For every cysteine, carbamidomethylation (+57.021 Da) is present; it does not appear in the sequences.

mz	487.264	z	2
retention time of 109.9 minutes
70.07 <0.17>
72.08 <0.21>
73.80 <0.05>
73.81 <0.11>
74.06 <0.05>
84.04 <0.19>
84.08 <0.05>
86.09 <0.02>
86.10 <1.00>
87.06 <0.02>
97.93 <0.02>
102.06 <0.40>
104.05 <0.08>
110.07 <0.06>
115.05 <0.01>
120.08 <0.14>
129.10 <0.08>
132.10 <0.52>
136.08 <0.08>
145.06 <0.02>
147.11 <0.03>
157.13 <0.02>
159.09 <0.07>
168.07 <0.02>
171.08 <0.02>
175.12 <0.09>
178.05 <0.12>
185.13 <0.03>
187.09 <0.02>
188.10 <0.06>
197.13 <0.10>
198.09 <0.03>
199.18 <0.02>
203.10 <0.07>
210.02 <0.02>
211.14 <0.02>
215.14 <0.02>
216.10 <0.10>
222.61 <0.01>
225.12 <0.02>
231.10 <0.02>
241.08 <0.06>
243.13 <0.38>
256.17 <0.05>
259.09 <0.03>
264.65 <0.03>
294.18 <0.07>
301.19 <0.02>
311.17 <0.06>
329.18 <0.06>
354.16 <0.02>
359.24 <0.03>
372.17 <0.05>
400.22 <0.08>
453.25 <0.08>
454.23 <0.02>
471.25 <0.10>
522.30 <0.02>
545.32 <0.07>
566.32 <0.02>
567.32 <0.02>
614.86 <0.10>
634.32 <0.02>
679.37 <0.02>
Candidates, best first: {"NTIAALEEL": 0.98}
Modifications: none
Explained intensity: 64%
Protein: Sorting nexin (NEMVEDRAFT_v1g161158, A7RP73)
Protein's organism: Nematostella vectensis
Neutral mass: 972.513 Da
Residues the ladder does not order: N1-T2, L6-E8
Peak identities:
  132.10 y1
  216.10 b2
  329.18 b3
  400.22 b4
  471.25 b5
  243.13 y2-H2O
  372.17 y3-H2O
  198.09 b2-H2O
  311.17 b3-H2O
  453.25 b5-H2O
  454.23 b5-NH3
  566.32 b6-H2O
  87.06 a1
  188.10 a2
  301.19 a3
  157.13 internal-IA-CO
  185.13 internal-IA
  197.13 internal-TI-H2O
  215.14 internal-TI
  231.10 internal-EE-CO
  241.08 internal-EE-H2O
  256.17 internal-IAA
  259.09 internal-EE
  74.06 immonium T
  84.04 immonium E-H2O
  86.10 immonium L/I
  102.06 immonium E

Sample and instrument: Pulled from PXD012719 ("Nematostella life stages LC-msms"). Species of origin: Nematostella vectensis. The peptides come from proteins digested with trypsin. MS2 spectra: HCD, acquired on Q Exactive.